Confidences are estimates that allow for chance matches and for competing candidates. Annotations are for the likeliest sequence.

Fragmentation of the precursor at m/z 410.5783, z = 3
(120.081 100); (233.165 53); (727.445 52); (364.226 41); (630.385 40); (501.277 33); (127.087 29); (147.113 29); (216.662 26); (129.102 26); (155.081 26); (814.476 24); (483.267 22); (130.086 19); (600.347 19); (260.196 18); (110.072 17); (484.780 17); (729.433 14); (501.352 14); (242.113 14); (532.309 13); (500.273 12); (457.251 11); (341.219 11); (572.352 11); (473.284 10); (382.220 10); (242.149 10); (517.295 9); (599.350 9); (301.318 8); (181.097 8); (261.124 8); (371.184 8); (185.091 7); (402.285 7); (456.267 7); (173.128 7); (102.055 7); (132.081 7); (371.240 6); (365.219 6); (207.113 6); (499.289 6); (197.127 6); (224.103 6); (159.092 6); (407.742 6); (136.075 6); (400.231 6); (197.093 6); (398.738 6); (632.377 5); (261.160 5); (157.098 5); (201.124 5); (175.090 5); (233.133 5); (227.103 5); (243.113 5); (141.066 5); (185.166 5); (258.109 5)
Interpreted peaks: {"630.385": "y5", "501.277": "b5", "147.113": "y1", "129.102": "y1-H2O", "483.267": "b5-H2O", "130.086": "y1-NH3", "600.347": "b6", "260.196": "y2", "500.273": "y4-NH3", "341.219": "internal VLQ", "572.352": "a6", "473.284": "a5", "382.220": "b4-H2O", "517.295": "y4", "102.055": "E immonium", "499.289": "y4-H2O", "400.231": "b4"}
Candidates, best first: {"RAATTVLQELK": "very high"}
Calculated mass: 1228.7139 Da
Backbone bonds with an ion: 6 of 10
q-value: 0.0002
Protein: Double-stranded RNA-binding protein Staufen homolog 2 (Stau2, Q8CJ67)
Position in protein: 263-273
Species: Mus musculus
Observed mass: 1228.713 Da
Residues whose order the peaks leave open: R1-T4, Q8-E9

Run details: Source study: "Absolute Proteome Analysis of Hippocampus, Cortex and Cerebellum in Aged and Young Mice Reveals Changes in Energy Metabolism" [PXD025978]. Organism of origin: Mus musculus. Proteins were digested with trypsin. Measured on Q Exactive HF (HCD).